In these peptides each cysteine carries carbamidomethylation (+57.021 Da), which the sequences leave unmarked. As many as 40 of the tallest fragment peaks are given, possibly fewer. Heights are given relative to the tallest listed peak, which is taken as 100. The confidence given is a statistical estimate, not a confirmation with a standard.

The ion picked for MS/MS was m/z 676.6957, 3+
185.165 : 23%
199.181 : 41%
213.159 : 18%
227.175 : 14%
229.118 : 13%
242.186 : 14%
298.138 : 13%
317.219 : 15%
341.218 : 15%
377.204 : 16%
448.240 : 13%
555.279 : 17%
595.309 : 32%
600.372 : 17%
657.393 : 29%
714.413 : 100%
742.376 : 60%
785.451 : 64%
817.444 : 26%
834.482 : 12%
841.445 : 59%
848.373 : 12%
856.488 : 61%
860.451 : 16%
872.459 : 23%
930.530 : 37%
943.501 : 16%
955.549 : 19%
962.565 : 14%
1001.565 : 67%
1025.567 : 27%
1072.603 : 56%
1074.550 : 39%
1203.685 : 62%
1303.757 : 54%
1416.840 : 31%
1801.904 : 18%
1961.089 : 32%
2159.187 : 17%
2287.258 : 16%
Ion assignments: 377.204 y3 | 448.240 y4 | 595.309 y5 | 742.376 y6 | 841.445 y7 | 1025.567 y9 | 1801.904 y16 | 227.175 b2 | 1074.550 b10 | 199.181 a2
Peptide candidates:
1. IISSDKDLMAIVFFATEK (confidence 0.99)
Modifications: none; Formula: C93H150N20O28S; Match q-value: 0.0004; Source protein: DNA helicase (NEMVEDRAFT_v1g238226, A7RH48); Measured neutral mass: 2027.065 Da; Residues whose order the peaks leave open: S3-M9, T16-K18

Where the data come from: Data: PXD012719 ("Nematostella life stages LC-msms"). The sample comes from Nematostella vectensis. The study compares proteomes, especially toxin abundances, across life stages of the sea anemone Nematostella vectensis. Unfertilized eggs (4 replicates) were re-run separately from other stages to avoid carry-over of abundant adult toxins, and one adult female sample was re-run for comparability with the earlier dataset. Protein cleavage by trypsin. These spectra were measured on Q Exactive. Fragments with a clear isotope pattern were recalculated as singly charged ions.